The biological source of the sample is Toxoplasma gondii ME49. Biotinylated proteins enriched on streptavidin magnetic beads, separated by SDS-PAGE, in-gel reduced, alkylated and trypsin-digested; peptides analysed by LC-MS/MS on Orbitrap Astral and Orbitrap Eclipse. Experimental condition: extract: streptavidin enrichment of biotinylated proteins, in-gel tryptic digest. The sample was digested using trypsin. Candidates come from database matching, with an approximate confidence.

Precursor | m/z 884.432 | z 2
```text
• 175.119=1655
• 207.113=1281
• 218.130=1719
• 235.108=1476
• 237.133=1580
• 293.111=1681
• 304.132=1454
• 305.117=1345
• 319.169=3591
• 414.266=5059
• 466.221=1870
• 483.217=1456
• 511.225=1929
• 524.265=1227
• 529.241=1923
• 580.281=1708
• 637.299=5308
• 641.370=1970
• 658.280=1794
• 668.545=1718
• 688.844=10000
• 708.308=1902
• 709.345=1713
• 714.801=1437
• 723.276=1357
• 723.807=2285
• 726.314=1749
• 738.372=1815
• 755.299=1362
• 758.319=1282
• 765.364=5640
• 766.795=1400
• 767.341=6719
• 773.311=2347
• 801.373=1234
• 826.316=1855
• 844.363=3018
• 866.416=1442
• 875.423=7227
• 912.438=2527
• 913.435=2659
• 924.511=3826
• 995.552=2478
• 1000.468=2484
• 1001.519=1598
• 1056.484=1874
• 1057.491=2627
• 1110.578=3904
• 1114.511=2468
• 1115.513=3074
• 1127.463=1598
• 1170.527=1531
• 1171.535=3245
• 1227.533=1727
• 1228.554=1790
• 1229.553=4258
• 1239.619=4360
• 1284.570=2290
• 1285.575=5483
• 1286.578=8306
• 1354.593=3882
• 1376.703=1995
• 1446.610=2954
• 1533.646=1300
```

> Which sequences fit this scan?
EYVHEDAPADLNPVAK
Posterior probability: 99%

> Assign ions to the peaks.
414.266 [y4] | 924.511 [y9] | 995.552 [y10 +A] | 1110.578 [y11 +D] | 1239.619 [y12 +E] | 1376.703 [y13 +H] | 688.844 [y13^2] | 738.372 [y14^2 +V] | 293.111 [b2 +EY] | 529.241 [b4 +VH] | 658.280 [b5 +E] | 773.311 [b6 +D] | 1127.463 [b10] | 1354.593 [b12 +LN] | 726.314 [b13^2 +P] | 511.225 [b4-18] | 755.299 [b6-18] | 767.341 [b14-17^2] | 875.423 [precursor-18^2]
Further peaks fit a co-eluting peptide: FSSC[Carbamidomethyl]GGGGGSFGAGGGFGSR (2+, m/z 883.37): 175.119 [y1] | 235.108 [b2] | 580.281 [y6] | 765.364 [y9] | 1056.484 [y12] | 1170.527 [y14] | 1284.570 [y16]